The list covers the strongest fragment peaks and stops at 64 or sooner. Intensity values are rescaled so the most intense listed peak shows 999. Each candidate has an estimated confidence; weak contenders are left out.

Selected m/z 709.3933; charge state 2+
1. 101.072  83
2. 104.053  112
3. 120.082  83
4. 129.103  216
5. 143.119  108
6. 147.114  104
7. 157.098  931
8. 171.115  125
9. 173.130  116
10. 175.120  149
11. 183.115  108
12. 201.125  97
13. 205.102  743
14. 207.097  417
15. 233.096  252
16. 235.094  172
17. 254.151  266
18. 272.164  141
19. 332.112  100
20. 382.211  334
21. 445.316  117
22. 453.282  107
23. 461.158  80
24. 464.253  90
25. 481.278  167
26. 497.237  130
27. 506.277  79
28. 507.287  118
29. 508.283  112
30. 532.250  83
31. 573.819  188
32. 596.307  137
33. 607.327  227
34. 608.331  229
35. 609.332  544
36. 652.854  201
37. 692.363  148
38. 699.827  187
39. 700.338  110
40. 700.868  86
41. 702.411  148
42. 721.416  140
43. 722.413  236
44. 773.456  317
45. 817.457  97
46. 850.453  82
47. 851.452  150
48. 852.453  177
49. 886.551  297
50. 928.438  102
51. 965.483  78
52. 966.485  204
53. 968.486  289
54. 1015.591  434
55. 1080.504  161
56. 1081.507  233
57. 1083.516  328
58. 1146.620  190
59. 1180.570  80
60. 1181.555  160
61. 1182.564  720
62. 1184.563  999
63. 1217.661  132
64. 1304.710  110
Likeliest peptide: LSAMELAQEGLKK - 99%
PTMs: none
Share of listed intensity explained: 31%
Cleavages seen: 9 of 12
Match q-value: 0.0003
Neutral mass: 1416.772 Da
Cleavage: one end was not made by the enzyme
Order not fixed by the main ion series: Q8-E9, G10-K12
Annotation:
147.11 → y(1)+
445.32 → y(4)+
702.41 → y(6)+
773.46 → y(7)+
886.55 → y(8)+
1015.59 → y(9)+
508.28 → y(9)++
1146.62 → y(10)+
573.82 → y(10)++
1217.66 → y(11)+
609.33 → y(11)++
1304.71 → y(12)+
652.85 → y(12)++
201.13 → b(2)+
272.16 → b(3)+
532.25 → b(5)+
129.10 → y(1)-H2O+
183.12 → b(2)-H2O+
254.15 → b(3)-H2O+
173.13 → a(2)+
700.87 → prec-NH3++
101.07 → Q immonium
104.05 → M immonium

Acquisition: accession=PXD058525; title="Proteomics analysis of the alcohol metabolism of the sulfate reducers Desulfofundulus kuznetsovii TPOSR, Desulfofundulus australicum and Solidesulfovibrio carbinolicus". Experimental condition: material: cells; genotype: wild type; treatment: electron donor: ethanol; dose: 20 mM; medium: sulfate basal medium with cobalt and vitamin B12; time: mid-exponential phase. Proteins were proteolysed with trypsin. The spectra come from Orbitrap Exploris 480, and fragmentation was by HCD.